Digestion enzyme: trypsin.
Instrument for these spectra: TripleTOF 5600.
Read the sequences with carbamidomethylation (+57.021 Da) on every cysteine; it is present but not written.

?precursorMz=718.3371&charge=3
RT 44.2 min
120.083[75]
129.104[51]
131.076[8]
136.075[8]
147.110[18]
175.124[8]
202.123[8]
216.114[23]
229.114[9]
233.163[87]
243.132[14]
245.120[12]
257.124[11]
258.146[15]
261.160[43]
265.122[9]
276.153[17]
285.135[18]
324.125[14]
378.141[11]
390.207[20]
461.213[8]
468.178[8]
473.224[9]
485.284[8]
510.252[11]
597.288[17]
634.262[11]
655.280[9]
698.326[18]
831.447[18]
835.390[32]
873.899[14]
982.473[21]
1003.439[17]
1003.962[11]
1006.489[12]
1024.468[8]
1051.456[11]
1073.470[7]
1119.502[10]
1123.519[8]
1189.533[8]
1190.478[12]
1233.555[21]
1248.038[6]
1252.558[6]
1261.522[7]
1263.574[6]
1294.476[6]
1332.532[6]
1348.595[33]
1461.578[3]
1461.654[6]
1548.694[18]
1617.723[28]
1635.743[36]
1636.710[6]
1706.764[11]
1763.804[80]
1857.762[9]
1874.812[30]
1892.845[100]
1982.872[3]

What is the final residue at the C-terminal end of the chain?
That is lysine (K).

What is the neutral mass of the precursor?
2151.989 Da, i.e. (m/z − 1.00728) × 3.

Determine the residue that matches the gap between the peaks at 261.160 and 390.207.
Gap 129.047: glutamate (E), residue mass 129.043.

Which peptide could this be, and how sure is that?
  FLEGASSIDNHFHTSSFEK [secure]

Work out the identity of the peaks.
120.083 is immonium F | 147.110 is y1 | 233.163 is a2 | 243.132 is int(LE) | 258.146 is y2-H2O | 261.160 is b2 | 276.153 is y2 | 285.135 is int(HF) | 390.207 is b3 | 510.252 is y4 | 597.288 is y5 | 698.326 is y6 | 835.390 is y7 | 873.899 is y16-NH3++ | 982.473 is y8 | 1003.962 is b18++ | 1119.502 is y9 | 1233.555 is y10 | 1348.595 is y11 | 1461.654 is y12 | 1548.694 is y13 | 1617.723 is y14-H2O | 1635.743 is y14 | 1706.764 is y15 | 1763.804 is y16 | 1874.812 is y17-H2O | 1892.845 is y17

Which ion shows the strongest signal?
You are looking at y17 at m/z 1892.845, which corresponds to the last 17 residues (EGASSIDNHFHTSSFEK), charge 1+.